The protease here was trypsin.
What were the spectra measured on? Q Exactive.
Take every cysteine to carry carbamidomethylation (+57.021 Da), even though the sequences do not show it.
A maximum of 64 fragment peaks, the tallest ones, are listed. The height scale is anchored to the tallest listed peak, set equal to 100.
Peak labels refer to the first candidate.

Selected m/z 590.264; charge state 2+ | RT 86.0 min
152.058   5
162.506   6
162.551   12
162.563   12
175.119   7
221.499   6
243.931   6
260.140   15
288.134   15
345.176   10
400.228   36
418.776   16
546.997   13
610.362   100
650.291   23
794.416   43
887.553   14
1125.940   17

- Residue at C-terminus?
  Residue: arginine (R).

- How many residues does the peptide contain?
  9 residues long.

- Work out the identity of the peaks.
  175.119: y1, 400.228: y3, 610.362: y5, 288.134: b2, 794.416: y7-H3PO4, 260.140: a2

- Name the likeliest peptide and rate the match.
  1. TWS(ph)DPLPQR (0.98)

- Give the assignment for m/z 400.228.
  The peak at m/z 400.228 belongs to y3, i.e. the last 3 residues (PQR), charge 1+.

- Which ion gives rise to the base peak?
  You are looking at y5 at m/z 610.362, which corresponds to the last 5 residues (PLPQR), charge 1+.

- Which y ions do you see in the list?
  y1, y3 and y5.